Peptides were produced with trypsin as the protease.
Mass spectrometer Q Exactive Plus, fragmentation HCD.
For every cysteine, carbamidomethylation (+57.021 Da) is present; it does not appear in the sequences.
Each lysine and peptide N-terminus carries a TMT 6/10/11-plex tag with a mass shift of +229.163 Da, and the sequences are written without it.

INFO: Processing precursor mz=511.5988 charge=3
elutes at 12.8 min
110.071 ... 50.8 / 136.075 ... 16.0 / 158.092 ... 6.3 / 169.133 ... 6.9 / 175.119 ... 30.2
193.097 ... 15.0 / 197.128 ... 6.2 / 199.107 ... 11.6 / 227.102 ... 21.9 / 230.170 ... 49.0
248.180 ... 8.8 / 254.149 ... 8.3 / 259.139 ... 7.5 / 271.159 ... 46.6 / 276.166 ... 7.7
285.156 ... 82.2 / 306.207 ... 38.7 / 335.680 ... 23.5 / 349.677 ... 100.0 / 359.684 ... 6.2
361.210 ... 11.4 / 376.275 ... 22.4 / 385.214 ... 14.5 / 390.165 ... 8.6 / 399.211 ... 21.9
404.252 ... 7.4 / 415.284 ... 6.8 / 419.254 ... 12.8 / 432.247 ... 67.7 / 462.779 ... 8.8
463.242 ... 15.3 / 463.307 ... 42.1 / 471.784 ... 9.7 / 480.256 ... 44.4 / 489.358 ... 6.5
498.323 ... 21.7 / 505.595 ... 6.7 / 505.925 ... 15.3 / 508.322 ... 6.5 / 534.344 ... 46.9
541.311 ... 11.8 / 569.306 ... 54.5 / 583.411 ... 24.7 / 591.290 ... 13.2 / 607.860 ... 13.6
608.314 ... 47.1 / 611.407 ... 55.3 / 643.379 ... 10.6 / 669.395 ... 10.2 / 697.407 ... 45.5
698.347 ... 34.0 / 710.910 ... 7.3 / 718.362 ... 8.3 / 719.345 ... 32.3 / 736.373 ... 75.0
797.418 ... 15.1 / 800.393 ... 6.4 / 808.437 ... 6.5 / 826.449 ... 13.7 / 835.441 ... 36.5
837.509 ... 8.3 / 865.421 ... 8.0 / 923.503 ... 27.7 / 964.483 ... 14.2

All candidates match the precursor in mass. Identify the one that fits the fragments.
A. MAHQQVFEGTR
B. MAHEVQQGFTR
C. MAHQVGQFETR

Option B.

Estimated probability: 0.99
Marked peaks: 349.677 = b4++; 285.156 = b3++; 736.373 = y6; 432.247 = b2; 569.306 = b3; 110.071 = imm(H); 230.170 = intact tag; 608.314 = y5; 480.256 = y4; 835.441 = y7; 698.347 = b4; 719.345 = y6-NH3; 175.119 = y1; 399.211 = b5++; 463.242 = b6++; 505.925 = parent-NH3+++; 797.418 = b5; 964.483 = y8; 591.290 = y5-NH3; 541.311 = a3; 361.210 = b1; 718.362 = y6-H2O; 276.166 = y2; 259.139 = y2-NH3; 404.252 = a2; 505.595 = parent-H2O+++; 158.092 = y1-NH3; 359.684 = y6-H2O++